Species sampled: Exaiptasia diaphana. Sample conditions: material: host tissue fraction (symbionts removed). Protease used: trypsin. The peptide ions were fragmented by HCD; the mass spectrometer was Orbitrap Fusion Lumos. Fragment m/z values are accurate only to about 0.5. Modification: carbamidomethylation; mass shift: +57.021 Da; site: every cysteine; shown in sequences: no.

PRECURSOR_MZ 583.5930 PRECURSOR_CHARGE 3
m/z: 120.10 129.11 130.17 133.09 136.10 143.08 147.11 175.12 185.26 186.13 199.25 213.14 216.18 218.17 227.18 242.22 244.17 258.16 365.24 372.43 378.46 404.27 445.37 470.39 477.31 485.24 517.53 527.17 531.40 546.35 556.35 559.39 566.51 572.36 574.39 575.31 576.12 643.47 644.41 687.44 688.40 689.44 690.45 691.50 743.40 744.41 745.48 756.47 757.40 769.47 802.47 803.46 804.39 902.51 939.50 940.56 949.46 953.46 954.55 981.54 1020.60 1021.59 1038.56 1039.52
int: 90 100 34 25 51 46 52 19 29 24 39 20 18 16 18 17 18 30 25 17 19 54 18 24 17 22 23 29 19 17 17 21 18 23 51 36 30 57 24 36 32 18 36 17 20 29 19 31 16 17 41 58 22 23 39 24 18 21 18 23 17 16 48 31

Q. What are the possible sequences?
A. HSSDFICVDENAQAR
Match confidence: almost certain

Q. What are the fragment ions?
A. 120.10 Imm-F | 175.12 y1 | 445.37 y4 | 531.40 b9 2+ | 546.35 a5 | 556.35 b5-H2O | 559.39 y5 | 574.39 b5 | 687.44 b6 | 743.40 b13-H2O 2+ | 803.46 y7 | 804.39 y7 M+1 | 902.51 y8

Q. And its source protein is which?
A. Short-chain collagen C4-like (A0A913WVF3), residues 252 to 266.